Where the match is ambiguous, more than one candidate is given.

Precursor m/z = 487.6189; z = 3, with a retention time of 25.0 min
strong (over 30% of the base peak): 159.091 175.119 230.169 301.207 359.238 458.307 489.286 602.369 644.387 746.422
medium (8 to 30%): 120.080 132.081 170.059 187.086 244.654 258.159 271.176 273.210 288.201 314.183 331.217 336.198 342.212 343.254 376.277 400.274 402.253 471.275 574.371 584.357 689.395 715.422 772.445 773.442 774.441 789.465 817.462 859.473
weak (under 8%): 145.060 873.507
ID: (tmt)-TASISGAWVALR
Match confidence: very high, 99%
Modifications: a TMT 6/10/11-plex tag on the N-terminus
Formula: C63[13C]4H110N17[15N]O18
Mass error: -0.1 ppm
Share of listed intensity explained: 76%
Source protein: Ribonuclease PH (rph, A0A5P6NCD9)
Organism: Qipengyuania flava
Neutral mass: 1459.835 Da
Peak assignments:
ion	m/z
int. SG	145.060
immonium W	159.091
y1	175.119
intact tag	230.169
y2-17	271.176
y2	288.201
y5-17^2	314.183
b1	331.217
y3-17	342.212
y3	359.238
b2	402.253
y4	458.307
b3-18	471.275
b3	489.286
a4	574.371
b4-18	584.357
b4	602.369
y5	644.387
b5	689.395
y6	715.422
b6	746.422
y7	772.445
a7	789.465
b7	817.462
y8	859.473

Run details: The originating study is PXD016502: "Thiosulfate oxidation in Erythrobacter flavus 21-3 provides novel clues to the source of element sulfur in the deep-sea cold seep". The origin of the sample is Qipengyuania flava. Conditions of this sample: strain: 21-3; genome: CP032228; material: cells; genotype: wild type; medium: 2216E marine broth in artificial seawater. Digestion protease: trypsin. Recorded with HCD fragmentation (instrument: Q Exactive Plus).